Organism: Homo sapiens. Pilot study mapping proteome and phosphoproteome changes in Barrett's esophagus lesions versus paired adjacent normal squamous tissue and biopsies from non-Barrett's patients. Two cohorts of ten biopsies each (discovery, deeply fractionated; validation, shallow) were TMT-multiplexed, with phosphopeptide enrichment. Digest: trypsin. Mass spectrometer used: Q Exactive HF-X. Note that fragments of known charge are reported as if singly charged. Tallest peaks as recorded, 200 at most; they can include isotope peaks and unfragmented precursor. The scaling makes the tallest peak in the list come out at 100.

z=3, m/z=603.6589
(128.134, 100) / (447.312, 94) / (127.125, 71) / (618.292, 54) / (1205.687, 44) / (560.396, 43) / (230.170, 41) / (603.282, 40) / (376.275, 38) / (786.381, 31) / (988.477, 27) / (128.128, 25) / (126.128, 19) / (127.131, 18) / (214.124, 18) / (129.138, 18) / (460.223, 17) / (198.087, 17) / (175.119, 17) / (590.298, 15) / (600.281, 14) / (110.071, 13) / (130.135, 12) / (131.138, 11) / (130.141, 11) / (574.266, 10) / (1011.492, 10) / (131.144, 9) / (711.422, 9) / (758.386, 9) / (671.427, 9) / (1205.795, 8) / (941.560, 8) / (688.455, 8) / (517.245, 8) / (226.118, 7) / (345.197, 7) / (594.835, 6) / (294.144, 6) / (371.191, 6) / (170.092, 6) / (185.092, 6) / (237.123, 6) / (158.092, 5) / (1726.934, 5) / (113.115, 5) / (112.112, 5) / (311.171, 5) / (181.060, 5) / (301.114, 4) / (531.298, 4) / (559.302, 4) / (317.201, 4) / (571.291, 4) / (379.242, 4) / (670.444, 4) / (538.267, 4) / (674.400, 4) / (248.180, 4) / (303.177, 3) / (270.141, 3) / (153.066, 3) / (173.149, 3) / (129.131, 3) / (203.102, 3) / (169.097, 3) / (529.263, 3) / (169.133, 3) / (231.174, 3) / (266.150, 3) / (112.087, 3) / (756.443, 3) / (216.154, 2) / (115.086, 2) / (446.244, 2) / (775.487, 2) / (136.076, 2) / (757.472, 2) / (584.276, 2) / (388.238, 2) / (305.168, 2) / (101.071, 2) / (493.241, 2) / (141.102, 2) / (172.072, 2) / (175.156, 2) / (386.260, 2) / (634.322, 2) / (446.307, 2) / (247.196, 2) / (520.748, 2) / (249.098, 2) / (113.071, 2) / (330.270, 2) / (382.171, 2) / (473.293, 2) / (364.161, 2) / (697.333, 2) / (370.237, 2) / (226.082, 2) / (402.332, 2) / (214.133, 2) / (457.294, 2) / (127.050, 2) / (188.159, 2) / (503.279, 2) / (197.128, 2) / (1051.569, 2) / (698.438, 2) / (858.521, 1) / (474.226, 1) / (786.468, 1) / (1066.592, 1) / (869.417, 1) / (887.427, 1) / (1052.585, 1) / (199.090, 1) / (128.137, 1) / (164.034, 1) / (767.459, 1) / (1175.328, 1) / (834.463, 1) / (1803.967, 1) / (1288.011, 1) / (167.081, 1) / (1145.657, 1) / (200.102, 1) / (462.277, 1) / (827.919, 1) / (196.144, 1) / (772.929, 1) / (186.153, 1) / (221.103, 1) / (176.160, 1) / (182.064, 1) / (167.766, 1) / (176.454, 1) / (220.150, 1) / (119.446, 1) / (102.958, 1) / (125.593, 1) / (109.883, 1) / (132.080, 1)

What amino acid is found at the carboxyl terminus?
K (lysine).

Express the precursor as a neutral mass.
Mass (neutral) 1807.955 Da, computed as (m/z − 1.00728) × 3.

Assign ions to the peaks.
y1+ +K(tmt) 376.275
y2+ +A 447.312
y3+ +I 560.396
y4+ +Q 688.455
y5+ +S 775.487
b1+ +(tmt)-D 345.197
b2+ +D 460.223
b3+ +G 517.245
b4+ +T 618.292
b6+ +PA 786.381
b7+ +T 887.427
y4-H2O+ 670.444
y4-NH3+ 671.427
y5-H2O+ 757.472
y5-H2O++ 379.242
y6-CH4SO+ 858.521
y7-H2O++ 503.279
b4-H2O+ 600.281
b5-H2O+ 697.333
b7-H2O+ 869.417
a1+ 317.201
a4+ 590.298
a6+ 758.386
internal PA-CO 141.102
internal PA 169.097
internal TPAT 371.191
imm Q 101.071
intact tag 230.170
tag reporter 126.128
tag reporter 127.125
tag reporter 127.131
tag reporter 128.128
tag reporter 128.134
tag reporter 128.137
tag reporter 129.131
tag reporter 129.138
tag reporter 130.135
tag reporter 130.141
tag reporter 131.138
tag reporter 131.144
intact tag M+1 231.174

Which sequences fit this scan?
#1 (tmt)-DDGTPATM(ox)SQIAK(tmt) (confidence 90%)

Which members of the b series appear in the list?
b1, b2, b3, b4, b6 and b7.